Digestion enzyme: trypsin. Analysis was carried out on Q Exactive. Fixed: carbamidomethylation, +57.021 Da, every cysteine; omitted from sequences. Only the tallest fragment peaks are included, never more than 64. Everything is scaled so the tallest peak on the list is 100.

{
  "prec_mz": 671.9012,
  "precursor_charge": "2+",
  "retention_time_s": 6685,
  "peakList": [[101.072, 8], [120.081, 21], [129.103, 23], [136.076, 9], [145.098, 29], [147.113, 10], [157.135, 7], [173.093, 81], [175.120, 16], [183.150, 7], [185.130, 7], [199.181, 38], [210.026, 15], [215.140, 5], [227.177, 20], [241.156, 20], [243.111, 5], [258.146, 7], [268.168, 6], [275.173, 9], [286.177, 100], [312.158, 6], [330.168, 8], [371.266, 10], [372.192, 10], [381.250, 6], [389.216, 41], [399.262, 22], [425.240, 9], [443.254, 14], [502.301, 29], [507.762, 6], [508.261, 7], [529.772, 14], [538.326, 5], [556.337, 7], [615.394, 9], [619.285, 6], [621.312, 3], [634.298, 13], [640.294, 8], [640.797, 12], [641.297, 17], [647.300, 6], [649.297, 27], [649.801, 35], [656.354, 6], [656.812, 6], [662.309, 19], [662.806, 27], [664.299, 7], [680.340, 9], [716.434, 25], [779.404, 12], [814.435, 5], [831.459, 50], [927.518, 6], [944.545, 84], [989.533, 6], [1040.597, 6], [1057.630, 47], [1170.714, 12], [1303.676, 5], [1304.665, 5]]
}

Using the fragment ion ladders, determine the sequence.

For precursor m/z 671.9012 and charge 2+: neutral mass 1341.788 Da.

y series from the C-terminal end, starting value H2O + H+ (19.018):
y1 147.113: +128.095 = K
y2 275.173: +128.060 = Q
y3 389.216: +114.043 = N
y4 502.301: +113.085 = L/I
y6 716.434: +214.133 = a gap that could be L/I + T
y7 831.459: +115.025 = D
y8 944.545: +113.086 = L/I
y9 1057.630: +113.085 = L/I
y10 1170.714: +113.084 = L/I
Last y ion to MH+: 172.08 = a gap that could be A + T

Take a proton (1.007) as the start and read the b series from the N-terminus:
b2 173.093: +172.086 = a gap that could be A + T
b3 286.177: +113.084 = L/I
b4 399.262: +113.085 = L/I

Reading, N- to C-terminus: (172.086 Da)LLLD(214.133 Da)LNQK (unresolved stretches are given as masses). I and L are not distinguished.

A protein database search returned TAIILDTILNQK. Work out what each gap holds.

The gap of 172.086 is TA, calculated 172.085.
The gap of 214.133 is TI, calculated 214.132.
The peptide's calculated mass is 1341.787 Da.

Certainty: 0.99
Labelled peaks: 101.072 is imm Q; 129.103 is y1-H2O; 145.098 is a2; 147.113 is y1; 157.135 is int. AI-CO; 173.093 is b2; 185.130 is int. AI; 199.181 is int. II-CO; 215.140 is int. TI; 227.177 is int. II; 243.111 is int. NQ; 258.146 is y2-NH3; 268.168 is b3-H2O; 275.173 is y2; 286.177 is b3; 312.158 is int. LDT-H2O; 330.168 is int. LDT; 371.266 is a4; 372.192 is y3-NH3; 381.250 is b4-H2O; 389.216 is y3; 399.262 is b4; 443.254 is int. ILDT; 502.301 is y4; 716.434 is y6; 814.435 is y7-NH3; 831.459 is y7; 927.518 is y8-NH3; 944.545 is y8; 1040.597 is y9-NH3; 1057.630 is y9; 1170.714 is y10